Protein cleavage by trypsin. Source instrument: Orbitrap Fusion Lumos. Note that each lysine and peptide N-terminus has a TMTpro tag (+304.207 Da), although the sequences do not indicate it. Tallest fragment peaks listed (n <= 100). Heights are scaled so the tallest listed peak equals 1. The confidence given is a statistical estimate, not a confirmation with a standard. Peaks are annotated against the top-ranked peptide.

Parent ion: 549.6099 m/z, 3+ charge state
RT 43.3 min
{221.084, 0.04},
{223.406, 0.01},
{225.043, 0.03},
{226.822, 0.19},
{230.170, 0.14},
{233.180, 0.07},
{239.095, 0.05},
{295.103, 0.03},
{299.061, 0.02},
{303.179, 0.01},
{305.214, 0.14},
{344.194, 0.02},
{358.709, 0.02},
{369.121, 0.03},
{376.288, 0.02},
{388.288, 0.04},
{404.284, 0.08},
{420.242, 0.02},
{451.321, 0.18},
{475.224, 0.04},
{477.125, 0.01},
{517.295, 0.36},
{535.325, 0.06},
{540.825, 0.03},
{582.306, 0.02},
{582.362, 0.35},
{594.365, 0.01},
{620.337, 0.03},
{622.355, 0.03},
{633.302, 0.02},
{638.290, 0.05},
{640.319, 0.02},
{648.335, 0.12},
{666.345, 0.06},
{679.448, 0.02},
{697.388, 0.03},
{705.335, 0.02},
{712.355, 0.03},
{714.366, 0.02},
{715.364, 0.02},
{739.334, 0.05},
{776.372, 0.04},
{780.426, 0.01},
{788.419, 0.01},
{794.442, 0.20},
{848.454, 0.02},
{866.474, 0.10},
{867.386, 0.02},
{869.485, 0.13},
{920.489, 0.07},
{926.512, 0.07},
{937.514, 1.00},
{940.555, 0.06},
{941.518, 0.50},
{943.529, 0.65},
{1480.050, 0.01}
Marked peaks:
m/z 475.224: y4
m/z 638.290: y5
m/z 739.334: y6
m/z 867.386: y7
m/z 404.284: b1
m/z 535.325: b2
m/z 622.355: b3
m/z 780.426: b5
m/z 376.288: a1
m/z 594.365: a3
m/z 305.214: whole tag
Matches:
1. VMSTGQTYNADR, probable
Formula: C62[13C]7H112N18[15N]2O24S; Monoisotopic mass: 1645.8055 Da; Precursor error: +1.5 ppm; Share of listed intensity explained: 9%; Backbone bonds with an ion: 7 of 11; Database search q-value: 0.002